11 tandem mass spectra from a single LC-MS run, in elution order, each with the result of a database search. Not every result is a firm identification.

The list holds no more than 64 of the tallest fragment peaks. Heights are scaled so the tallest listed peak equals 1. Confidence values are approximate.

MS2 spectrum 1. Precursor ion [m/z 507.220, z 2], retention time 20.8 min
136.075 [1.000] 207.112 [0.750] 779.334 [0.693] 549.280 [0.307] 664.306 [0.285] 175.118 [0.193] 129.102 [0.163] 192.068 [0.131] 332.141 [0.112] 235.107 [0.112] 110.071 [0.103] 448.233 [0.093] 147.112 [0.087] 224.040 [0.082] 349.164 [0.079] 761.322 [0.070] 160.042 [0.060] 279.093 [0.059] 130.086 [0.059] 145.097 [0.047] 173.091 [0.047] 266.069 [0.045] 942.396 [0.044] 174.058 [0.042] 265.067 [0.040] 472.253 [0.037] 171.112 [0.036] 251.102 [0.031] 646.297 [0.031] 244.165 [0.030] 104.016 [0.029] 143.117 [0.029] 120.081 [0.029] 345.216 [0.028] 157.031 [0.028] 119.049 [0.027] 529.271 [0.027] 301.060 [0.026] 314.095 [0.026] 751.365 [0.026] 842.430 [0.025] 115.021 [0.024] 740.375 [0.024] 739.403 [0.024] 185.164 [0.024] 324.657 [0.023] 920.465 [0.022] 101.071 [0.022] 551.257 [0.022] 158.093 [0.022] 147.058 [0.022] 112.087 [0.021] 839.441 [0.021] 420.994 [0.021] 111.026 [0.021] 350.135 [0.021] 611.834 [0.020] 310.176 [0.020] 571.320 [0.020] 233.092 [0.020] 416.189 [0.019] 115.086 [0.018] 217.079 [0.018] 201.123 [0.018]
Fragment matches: y1 +R (175.118), y2 +C[+71.0371] (349.164), y3 +V (448.233), y4 +T (549.280), y5 +D (664.306), y6 +D (779.334), y7 +Y (942.396), b2 +AY (235.107), b3 +D (350.135), y1-NH3 (158.093), y2-NH3 (332.141), y5-H2O (646.297), y6-H2O (761.322), a2 (207.112), int. TV (201.123), immonium R-NH3 (112.087), immonium Y (136.075)
Putative peptide: AYDDTVC[+71.0371]R (very likely, 90%)
Precursor neutral mass: 1012.425 Da

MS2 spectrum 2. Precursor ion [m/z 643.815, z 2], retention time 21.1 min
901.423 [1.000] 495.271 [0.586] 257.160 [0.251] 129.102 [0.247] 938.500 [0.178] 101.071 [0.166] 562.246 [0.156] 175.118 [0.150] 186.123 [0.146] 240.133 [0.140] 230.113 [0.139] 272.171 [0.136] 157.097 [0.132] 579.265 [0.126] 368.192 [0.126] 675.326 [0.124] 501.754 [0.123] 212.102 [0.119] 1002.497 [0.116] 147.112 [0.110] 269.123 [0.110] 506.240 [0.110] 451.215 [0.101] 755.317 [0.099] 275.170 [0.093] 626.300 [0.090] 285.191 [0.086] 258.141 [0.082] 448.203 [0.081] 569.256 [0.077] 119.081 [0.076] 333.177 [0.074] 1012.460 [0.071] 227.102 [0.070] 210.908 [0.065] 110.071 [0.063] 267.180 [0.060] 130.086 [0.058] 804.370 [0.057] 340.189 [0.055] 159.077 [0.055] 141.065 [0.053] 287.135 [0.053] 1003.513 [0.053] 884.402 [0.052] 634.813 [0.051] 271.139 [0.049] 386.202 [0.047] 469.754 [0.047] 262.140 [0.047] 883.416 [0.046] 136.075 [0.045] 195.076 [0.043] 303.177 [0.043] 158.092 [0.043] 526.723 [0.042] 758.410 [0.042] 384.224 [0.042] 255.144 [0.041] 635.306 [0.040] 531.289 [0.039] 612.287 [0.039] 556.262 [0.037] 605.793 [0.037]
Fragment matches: y1 +K (147.112), y2 +D (262.140), y3 +A (333.177), y4 +D (448.203), y5 +N (562.246), y6 +I (675.326), y7 +E (804.370), y8 +P (901.423), y8²⁺ (451.215), b2 +VG (157.097), b3 +T (258.141), b4 +Q (386.202), y1-NH3 (130.086), y8-H2O (883.416), y8-NH3 (884.402), y9-NH3 (1012.460), y9-H2O²⁺ (506.240), b3-H2O (240.133), b4-H2O (368.192), a2 (129.102), prec-H2O²⁺ (634.813), prec-NH3²⁺ (635.306), int. GT-H2O (141.065), int. GT (159.077), int. TQ-H2O (212.102), int. PE (227.102), int. TQ (230.113), int. GTQ-H2O (269.123), int. GTQ (287.135), int. PEIND (569.256), immonium Q (101.071)
Putative peptide: VGTQPEINDADK (near certain, 99%)
Elemental formula: C53H87N15O22; Backbone bonds with an ion: 10 of 11; Precursor neutral mass: 1285.615 Da

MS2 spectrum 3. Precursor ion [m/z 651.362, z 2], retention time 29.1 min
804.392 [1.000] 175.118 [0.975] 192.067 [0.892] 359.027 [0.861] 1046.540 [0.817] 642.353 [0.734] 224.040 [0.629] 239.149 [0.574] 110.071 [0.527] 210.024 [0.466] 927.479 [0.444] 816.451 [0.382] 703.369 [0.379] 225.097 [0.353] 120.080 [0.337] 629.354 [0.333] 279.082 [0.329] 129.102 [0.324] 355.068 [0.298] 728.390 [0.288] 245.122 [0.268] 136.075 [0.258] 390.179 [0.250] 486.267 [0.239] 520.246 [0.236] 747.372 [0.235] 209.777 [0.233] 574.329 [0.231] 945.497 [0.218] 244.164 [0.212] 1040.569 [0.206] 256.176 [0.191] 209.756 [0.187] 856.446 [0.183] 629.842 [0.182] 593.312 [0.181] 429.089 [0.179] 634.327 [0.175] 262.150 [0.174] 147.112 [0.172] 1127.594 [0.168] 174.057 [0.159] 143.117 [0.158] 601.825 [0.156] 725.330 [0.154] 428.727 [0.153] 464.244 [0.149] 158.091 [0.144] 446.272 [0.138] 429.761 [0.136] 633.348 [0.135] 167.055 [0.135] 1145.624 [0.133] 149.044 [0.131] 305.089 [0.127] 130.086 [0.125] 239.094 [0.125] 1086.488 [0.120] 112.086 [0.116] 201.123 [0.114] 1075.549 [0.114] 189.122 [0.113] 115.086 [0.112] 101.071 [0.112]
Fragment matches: y1 +R (175.118), y2 +S (262.150), y4 +AL (446.272), y5 +Q (574.329), y6 +E (703.369), y7 +I (816.451), y8 +E (945.497), y9 +T (1046.540), y10²⁺ +R (601.825), b2 +VR (256.176), b4 +TE (486.267), b6 +IE (728.390), b7 +Q (856.446), b7²⁺ (428.727), b8 +A (927.479), b8²⁺ (464.244), b9 +L (1040.569), b10 +S (1127.594), y1-NH3 (158.091), y2-NH3 (245.122), y10-NH3²⁺ (593.312), b2-NH3 (239.149), prec-H2O²⁺ (642.353), int. LS (201.123), immonium Q (101.071), immonium R-NH3 (112.086)
Putative peptide: VRTEIEQALSR (near certain, 99%)
Elemental formula: C54H96N18O19; Backbone bonds with an ion: 10 of 10; Precursor neutral mass: 1300.709 Da

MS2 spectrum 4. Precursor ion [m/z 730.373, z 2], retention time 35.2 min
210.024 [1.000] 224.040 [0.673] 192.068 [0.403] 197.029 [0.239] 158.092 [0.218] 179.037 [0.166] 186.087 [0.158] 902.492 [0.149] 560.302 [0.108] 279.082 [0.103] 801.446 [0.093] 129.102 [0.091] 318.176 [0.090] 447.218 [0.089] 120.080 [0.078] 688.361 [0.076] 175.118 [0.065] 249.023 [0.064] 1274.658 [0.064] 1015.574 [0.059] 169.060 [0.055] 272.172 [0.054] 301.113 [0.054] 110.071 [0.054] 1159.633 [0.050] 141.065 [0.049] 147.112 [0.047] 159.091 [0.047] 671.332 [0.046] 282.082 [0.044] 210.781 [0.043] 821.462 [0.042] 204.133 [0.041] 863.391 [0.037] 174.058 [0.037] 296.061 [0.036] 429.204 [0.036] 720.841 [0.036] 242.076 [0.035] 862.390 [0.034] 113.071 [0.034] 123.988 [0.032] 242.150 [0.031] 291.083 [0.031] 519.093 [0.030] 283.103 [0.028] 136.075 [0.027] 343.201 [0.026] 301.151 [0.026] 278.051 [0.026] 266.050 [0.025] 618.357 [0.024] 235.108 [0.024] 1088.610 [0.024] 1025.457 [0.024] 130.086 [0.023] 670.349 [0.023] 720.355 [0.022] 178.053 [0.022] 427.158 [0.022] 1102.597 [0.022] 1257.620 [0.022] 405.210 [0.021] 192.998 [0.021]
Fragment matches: y1 +K (147.112), y2 +G (204.133), y3 +N (318.176), y4 +E (447.218), y5 +L (560.302), y6 +Q (688.361), y7 +L (801.446), y8 +T (902.492), y9 +L (1015.574), y10 +S (1102.597), y11 +G (1159.633), y12 +D (1274.658), b2 +NA (186.087), b3 +D (301.113), y1-H2O (129.102), y1-NH3 (130.086), y3-NH3 (301.151), y4-H2O (429.204), y6-H2O (670.349), y6-NH3 (671.332), y12-NH3 (1257.620), b2-NH3 (169.060), b3-H2O (283.103), b5-H2O (427.158), a2 (158.092)
Putative peptide: NADGSLTLQLENGK (near certain, 99%)
Elemental formula: C60H102N18O24; Backbone bonds with an ion: 12 of 13; Precursor neutral mass: 1458.731 Da

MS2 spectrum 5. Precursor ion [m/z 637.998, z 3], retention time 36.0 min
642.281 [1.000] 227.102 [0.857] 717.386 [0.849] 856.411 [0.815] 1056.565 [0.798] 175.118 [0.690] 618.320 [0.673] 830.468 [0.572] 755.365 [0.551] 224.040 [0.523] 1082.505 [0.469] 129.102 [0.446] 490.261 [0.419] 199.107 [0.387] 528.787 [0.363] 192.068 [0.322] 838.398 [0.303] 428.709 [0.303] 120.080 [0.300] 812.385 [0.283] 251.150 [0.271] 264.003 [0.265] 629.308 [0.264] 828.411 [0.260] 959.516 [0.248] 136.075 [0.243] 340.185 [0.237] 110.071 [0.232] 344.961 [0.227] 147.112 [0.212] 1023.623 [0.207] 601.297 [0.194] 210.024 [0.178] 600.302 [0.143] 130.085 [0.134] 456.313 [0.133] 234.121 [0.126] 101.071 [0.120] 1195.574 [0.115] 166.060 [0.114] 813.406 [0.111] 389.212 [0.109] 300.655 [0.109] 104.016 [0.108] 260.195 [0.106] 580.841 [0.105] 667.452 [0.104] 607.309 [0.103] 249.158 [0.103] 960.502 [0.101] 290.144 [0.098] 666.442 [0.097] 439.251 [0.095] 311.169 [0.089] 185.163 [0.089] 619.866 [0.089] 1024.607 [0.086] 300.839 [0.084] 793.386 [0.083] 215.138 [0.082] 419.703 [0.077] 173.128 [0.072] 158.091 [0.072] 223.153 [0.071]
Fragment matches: y1 +R (175.118), y2 +D (290.144), y3 +V (389.212), y4 +T (490.261), y5 +Q (618.320), y6 +V (717.386), y7 +I (830.468), y8 +E (959.516), y9 +P (1056.565), y9²⁺ (528.787), b6 (642.281), b7 +I (755.365), b8 +T (856.411), b8²⁺ (428.709), b10 +PE (1082.505), y1-NH3 (158.091), y5-H2O (600.302), y5-NH3 (601.297), y5-H2O²⁺ (300.655), b8-H2O (838.398), b8-H2O²⁺ (419.703), int. TP (199.107), int. IT (215.138), int. PE (227.102), int. PEI (340.185), int. PEIV (439.251), immonium Q (101.071)
Putative peptide: RPGESDITPEIVQTVDR (near certain, 99%)
Elemental formula: C80H134N24O30; Backbone bonds with an ion: 11 of 16; Precursor neutral mass: 1910.972 Da

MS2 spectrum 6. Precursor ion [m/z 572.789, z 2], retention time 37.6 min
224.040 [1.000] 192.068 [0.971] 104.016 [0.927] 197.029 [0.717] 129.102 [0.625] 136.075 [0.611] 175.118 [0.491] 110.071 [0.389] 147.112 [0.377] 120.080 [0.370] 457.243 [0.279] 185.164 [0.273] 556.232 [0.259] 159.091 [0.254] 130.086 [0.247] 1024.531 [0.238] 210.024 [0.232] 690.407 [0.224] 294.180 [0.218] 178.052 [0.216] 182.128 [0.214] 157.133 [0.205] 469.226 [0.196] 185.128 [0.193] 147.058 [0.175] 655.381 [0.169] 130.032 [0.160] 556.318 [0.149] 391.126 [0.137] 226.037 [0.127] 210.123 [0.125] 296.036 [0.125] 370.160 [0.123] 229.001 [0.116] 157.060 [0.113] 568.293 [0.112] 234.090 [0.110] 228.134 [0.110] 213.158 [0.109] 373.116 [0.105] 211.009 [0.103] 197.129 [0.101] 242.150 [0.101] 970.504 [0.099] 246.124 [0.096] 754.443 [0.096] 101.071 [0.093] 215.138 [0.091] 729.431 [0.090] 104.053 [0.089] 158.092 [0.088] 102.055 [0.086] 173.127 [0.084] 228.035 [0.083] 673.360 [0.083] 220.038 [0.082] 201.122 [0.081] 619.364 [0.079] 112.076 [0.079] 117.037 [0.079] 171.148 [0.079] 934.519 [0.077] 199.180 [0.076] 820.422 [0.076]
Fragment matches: y1 +K (147.112), y2 +F (294.180), y3 +Y (457.243), y5 +VV (655.381), y6 +V (754.443), b3 +C[+71.0371]SE (391.126), y1-H2O (129.102), y1-NH3 (130.086), b3-H2O (373.116), a1 (147.058), a2 (234.090), immonium E (102.055), immonium F (120.080), immonium Y (136.075)
Putative peptide: C[+71.0371]SEVVVYFK (very likely, 90%)
Precursor neutral mass: 1143.563 Da

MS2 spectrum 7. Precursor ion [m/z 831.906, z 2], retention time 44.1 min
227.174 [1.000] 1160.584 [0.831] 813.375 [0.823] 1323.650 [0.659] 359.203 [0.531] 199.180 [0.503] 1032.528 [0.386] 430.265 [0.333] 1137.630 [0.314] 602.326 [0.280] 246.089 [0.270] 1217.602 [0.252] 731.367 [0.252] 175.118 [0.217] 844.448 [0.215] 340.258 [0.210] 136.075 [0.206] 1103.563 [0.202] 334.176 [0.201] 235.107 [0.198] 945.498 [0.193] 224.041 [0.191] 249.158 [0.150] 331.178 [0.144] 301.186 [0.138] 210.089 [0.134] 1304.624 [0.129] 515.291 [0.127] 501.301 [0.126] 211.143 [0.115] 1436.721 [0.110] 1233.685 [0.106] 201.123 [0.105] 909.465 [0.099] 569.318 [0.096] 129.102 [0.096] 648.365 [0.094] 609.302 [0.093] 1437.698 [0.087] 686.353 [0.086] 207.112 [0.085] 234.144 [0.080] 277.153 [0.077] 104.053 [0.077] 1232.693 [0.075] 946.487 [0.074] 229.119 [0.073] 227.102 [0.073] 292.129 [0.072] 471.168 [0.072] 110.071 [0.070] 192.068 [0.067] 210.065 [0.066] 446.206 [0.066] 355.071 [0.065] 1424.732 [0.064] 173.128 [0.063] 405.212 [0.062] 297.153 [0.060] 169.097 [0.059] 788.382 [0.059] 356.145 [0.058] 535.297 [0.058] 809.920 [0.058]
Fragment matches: y2 +SK (234.144), y4 +PV (430.265), y5 +A (501.301), y6 +F (648.365), y11 (1217.602), y11²⁺ (609.302), y12 +S (1304.624), b3 +MGG (246.089), b5 +LS (446.206), y1-H2O (129.102), y8-H2O (844.448), immonium M (104.053)
Putative peptide: MGGLSPEEDVFAPVSK (very likely, 90%)
Elemental formula: C73H115N17O25S; Backbone bonds with an ion: 7 of 15; Precursor neutral mass: 1661.797 Da

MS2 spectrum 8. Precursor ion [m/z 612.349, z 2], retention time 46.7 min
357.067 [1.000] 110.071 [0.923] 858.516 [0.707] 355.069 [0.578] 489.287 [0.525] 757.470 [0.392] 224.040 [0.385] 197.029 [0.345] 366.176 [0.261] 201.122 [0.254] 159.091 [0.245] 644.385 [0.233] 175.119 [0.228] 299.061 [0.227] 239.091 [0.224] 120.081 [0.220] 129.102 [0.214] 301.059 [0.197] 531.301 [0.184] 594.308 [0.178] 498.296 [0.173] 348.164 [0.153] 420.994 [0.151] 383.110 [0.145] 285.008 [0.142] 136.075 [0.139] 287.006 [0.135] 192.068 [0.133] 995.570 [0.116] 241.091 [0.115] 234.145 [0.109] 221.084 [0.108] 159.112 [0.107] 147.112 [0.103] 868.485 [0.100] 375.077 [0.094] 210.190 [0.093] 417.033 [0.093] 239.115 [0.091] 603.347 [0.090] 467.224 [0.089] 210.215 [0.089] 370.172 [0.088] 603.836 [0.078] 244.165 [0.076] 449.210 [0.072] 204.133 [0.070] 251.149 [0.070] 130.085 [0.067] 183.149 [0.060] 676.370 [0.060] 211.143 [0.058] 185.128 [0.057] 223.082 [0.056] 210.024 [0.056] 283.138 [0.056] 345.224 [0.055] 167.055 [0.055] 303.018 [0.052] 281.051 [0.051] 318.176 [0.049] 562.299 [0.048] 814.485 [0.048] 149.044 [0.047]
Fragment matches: y1 +R (175.119), y3 +VA (345.224), y4 +W (531.301), y5 +L (644.385), y6 +L (757.470), y7 +T (858.516), y8 +H (995.570), y8²⁺ (498.296), b3 +DIH (366.176), b4 +T (467.224), y8-H2O²⁺ (489.287), b3-H2O (348.164), b4-H2O (449.210), b5-H2O (562.299), a2 (201.122), prec-H2O²⁺ (603.347), prec-NH3²⁺ (603.836), int. HT (239.115), int. IH (251.149), immonium H (110.071), immonium W (159.091)
Putative peptide: DIHTLLWVAR (near certain, 99%)
Elemental formula: C57H90N16O14; Backbone bonds with an ion: 7 of 9; Precursor neutral mass: 1222.683 Da

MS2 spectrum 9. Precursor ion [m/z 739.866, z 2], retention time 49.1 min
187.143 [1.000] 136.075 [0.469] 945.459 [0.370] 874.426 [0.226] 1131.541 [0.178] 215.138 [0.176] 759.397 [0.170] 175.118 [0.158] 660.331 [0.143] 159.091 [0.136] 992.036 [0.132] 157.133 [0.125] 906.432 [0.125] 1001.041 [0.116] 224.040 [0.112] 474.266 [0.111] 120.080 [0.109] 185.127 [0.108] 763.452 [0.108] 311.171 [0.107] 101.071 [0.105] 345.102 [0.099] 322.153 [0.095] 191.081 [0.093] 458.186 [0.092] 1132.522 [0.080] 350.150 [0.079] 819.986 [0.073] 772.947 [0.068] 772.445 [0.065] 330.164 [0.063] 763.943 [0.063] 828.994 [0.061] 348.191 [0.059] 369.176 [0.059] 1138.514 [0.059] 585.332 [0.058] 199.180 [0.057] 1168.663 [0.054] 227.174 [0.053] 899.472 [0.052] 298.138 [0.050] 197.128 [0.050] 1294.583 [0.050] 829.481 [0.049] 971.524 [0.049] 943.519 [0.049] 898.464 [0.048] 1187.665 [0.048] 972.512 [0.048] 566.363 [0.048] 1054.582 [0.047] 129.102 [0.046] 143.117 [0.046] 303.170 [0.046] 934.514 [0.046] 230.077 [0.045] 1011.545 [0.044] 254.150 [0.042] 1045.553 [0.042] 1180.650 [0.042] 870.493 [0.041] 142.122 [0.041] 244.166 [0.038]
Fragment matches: y1 +R (175.118), y4 +VAE (474.266), y6 +AD (660.331), y7 +V (759.397), y8 +D (874.426), y9 +A (945.459), y10 +W (1131.541), b2 +AL (185.127), b3 +Y (348.191), y6-NH3²⁺ (322.153), a2 (157.133), immonium Y (136.075), immonium W (159.091)
Putative peptide: ALYWADVADVAER (toss-up, 50%) or AIYWADVADVAER (toss-up, 50%)
The sequence fits with Ile and with Leu.
Precursor neutral mass: 1477.717 Da

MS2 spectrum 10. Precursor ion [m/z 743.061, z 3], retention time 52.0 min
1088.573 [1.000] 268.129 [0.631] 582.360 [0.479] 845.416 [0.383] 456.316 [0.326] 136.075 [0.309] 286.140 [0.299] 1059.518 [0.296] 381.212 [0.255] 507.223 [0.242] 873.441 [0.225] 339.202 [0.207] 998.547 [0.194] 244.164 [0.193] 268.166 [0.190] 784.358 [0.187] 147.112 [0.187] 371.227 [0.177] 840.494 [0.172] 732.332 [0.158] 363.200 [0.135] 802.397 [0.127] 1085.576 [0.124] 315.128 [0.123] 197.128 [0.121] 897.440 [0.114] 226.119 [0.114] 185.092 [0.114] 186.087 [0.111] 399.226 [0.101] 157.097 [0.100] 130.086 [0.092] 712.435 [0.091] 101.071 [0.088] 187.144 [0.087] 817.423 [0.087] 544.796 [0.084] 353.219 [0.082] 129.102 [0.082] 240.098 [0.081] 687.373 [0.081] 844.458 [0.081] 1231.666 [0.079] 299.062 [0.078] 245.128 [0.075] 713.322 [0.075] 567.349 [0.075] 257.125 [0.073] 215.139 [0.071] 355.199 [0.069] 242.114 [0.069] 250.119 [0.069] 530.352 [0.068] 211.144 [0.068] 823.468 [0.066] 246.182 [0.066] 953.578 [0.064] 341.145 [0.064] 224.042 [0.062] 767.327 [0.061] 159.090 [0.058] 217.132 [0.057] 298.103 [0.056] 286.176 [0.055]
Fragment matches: y1 +K (147.112), y2 +V (246.182), y4 +PL (456.316), y6 +QQ (712.435), y7 +Q (840.494), y8 +L (953.578), y10 +DY (1231.666), b7 (713.322), b8 +A (784.358), b9 +I (897.440), y1-H2O (129.102), y1-NH3 (130.086), y5-NH3 (567.349), y7-NH3 (823.468), b8-NH3 (767.327), int. NAE (315.128), int. QPL (339.202), int. AIVD (399.226), immonium Q (101.071), immonium Y (136.075)
Putative peptide: AAQQNAEAIVDYLQQQPLVK (near certain, 99%)
Elemental formula: C98H159N27O32; Backbone bonds with an ion: 10 of 19; Precursor neutral mass: 2226.161 Da

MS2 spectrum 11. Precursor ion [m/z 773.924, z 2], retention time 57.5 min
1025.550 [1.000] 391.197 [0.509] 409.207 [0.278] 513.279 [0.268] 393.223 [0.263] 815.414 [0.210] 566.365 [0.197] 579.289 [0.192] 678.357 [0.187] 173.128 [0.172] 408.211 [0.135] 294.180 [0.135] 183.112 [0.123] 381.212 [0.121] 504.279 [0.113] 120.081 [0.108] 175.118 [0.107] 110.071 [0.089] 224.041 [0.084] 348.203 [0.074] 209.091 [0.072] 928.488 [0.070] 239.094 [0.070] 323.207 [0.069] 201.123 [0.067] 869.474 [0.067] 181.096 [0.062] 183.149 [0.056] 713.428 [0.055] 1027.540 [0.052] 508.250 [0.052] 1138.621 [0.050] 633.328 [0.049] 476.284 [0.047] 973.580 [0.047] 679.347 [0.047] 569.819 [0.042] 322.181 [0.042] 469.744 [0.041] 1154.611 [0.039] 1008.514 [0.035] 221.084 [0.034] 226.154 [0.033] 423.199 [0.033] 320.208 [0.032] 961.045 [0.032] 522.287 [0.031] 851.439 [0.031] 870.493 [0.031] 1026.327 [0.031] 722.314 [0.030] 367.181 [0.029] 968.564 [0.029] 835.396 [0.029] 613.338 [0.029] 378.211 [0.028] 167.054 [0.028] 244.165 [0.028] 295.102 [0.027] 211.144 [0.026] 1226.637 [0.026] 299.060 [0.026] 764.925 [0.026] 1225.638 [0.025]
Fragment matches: y1 +R (175.118), y3 +AF (393.223), y4 +D (508.250), y5 +A (579.289), y6 +V (678.357), y7 +H (815.414), y7²⁺ (408.211), y8 +L (928.488), y9 +P (1025.550), y9²⁺ (513.279), y10 +L (1138.621), y10²⁺ (569.819), b2 +[-17.0265]-QP (209.091), b3 +L (322.181), b4 +S (409.207), b5 +L (522.287), b8 +PLH (869.474), b9 +V (968.564), b11 +AD (1154.611), b12 +A (1225.638), b12²⁺ (613.338), y9-NH3 (1008.514), b4-H2O (391.197), b5-H2O (504.279), a2 (181.096), a3 (294.180), a4 (381.212), prec-H2O²⁺ (764.925), int. LS-CO (173.128), int. LS-H2O (183.112), int. PL-CO (183.149), int. LS (201.123), int. PL (211.144), int. PLH (348.203), int. HVAD (423.199), immonium H (110.071), immonium F (120.081), b12+i (1226.637)
Putative peptide: [-17.0265]-QPLSLPLHVADAFR (near certain, 99%)
Elemental formula: C72H111N19O19; Backbone bonds with an ion: 12 of 13; Precursor neutral mass: 1545.833 Da

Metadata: Digestion was done with trypsin. The instrument in this experiment was Q Exactive HF.